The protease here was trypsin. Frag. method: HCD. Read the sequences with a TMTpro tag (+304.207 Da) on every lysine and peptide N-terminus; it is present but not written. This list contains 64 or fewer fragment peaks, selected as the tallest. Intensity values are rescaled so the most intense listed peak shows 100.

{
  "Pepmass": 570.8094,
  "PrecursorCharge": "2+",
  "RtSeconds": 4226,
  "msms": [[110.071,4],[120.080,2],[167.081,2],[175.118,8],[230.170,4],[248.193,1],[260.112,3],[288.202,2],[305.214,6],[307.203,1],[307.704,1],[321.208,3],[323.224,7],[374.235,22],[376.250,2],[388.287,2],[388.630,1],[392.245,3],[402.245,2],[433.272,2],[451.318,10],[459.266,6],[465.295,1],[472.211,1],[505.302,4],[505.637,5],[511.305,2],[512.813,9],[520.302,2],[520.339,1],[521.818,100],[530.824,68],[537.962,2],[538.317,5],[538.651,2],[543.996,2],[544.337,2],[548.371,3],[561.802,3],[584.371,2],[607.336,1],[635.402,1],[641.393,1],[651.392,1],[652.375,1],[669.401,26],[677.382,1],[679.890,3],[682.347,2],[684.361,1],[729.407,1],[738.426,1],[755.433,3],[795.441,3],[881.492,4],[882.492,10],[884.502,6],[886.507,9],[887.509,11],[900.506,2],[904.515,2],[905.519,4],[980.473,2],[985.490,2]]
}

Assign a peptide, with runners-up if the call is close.
1. S[Phospho]PLGNIR (firm, 99%)

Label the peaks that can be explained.
175.118 is y1, 288.202 is y2, 305.214 is intact tag, 402.245 is y3, 459.266 is y4, 472.211 is b1, 521.818 is prec-H3PO4++, 561.802 is prec-H2O++, 584.371 is b3-H3PO4, 641.393 is b4-H3PO4, 652.375 is y6-NH3, 669.401 is y6, 682.347 is b3, 755.433 is b5-H3PO4

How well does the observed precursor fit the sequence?
The calculated m/z is 570.8085, so the error is +1.6 ppm.

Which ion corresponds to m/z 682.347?
m/z 682.347 is identified as b3, representing the first 3 residues (SPL), charge 1+.

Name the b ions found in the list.
b1 and b3.

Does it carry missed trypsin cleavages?
Count: 0.